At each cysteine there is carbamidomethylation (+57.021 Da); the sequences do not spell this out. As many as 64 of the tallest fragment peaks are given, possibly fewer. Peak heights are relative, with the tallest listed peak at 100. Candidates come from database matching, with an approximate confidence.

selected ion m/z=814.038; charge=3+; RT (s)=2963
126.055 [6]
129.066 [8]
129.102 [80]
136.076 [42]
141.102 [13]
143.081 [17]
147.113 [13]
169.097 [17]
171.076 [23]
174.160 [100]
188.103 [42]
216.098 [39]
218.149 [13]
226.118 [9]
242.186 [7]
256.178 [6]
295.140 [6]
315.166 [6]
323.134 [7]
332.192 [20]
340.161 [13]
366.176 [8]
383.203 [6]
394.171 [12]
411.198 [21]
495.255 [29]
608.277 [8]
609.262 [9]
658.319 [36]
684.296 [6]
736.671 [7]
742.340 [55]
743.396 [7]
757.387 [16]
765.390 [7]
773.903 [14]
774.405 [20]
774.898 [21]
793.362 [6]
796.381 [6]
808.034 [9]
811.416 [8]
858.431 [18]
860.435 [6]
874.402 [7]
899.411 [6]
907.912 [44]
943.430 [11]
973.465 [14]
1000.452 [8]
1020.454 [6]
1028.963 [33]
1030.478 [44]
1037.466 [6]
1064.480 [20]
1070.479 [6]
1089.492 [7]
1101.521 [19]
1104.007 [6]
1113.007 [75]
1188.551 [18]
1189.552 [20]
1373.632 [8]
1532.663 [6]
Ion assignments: none
Matches: none found

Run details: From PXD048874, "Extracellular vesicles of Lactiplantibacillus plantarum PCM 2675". Conditions of this sample: organism: Lactiplantibacillus plantarum; strain: PCM 2675; material: extracellular vesicles; medium: MRS agar. Digest: trypsin. Acquisition was done on Q Exactive HF.